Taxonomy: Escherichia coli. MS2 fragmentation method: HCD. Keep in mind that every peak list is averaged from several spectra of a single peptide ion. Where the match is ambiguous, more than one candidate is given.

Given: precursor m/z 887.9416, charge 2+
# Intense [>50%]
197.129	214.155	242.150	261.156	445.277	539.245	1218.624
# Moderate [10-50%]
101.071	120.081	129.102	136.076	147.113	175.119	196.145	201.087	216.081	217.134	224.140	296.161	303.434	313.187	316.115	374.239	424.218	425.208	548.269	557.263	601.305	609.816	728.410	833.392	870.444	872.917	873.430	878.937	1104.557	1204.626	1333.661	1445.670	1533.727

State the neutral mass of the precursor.
1773.869 Da, from (m/z − 1.00728) × 2.

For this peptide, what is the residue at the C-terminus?
The residue is lysine (K).

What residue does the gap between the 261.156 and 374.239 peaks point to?
The gap amounts to 113.083; the matching residue is leucine or isoleucine (L/I) at residue mass 113.084.

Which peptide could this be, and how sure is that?
QLAEDPF(ox)NNWVALNK [high, 99%]

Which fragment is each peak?
147.113 is y1; 261.156 is y2; 374.239 is y3; 445.277 is y4; 1218.624 is y10; 609.816 is y10(2+); 1333.661 is y11; 1533.727 is y13; 242.150 is b2; 313.187 is b3; 557.263 is b5; 129.102 is y1-H2O; 1104.557 is y9-NH3; 601.305 is y10-NH3(2+); 1445.670 is y12-NH3; 224.140 is b2-H2O; 296.161 is b3-NH3; 424.218 is b4-H2O; 425.208 is b4-NH3; 539.245 is b5-H2O; 101.071 is a1; 214.155 is a2; 878.937 is prec-H2O(2+); 201.087 is internal AE; 316.115 is internal AED; 120.081 is Imm-F